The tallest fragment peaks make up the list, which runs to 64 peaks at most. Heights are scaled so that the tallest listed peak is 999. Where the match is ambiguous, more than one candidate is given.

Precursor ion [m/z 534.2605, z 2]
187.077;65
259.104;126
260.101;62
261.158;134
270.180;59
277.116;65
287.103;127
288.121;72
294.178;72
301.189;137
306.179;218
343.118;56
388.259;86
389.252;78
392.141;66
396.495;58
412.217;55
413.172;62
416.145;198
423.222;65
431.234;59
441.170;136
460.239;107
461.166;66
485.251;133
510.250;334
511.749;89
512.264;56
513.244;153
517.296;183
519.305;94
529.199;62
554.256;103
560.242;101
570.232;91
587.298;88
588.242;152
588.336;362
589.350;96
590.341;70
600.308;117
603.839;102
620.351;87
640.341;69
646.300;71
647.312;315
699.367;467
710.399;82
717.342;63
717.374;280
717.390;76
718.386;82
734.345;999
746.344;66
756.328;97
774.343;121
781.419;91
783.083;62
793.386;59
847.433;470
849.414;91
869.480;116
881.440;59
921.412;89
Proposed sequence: [Carbamidomethyl]-YLSHSEFK - high
Modified residues: carbamidomethylation on the N-terminus
Chemical formula: C49H70N12O15
Precursor mass error: -1.8 ppm
Share of listed intensity explained: 35%
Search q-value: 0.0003
Species: Homo sapiens
Peak annotations: y2 = 294.178, y3 = 423.222, y4 = 510.250, y5 = 647.312, y6 = 734.345, y7 = 847.433, b6 = 774.343, b7 = 921.412, b6-H2O = 756.328, a2 = 306.179, a6 = 746.344, internal SHSE = 441.170

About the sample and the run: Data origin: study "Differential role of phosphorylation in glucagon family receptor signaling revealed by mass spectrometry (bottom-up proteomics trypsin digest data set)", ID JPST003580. The sample under study is from Homo sapiens. Conditions of this sample: strain: FreeStyle 293-F; material: cells; treatment: biotinylated GCGR agonist; dose: 1 µM; time: 10 min. Protease: trypsin.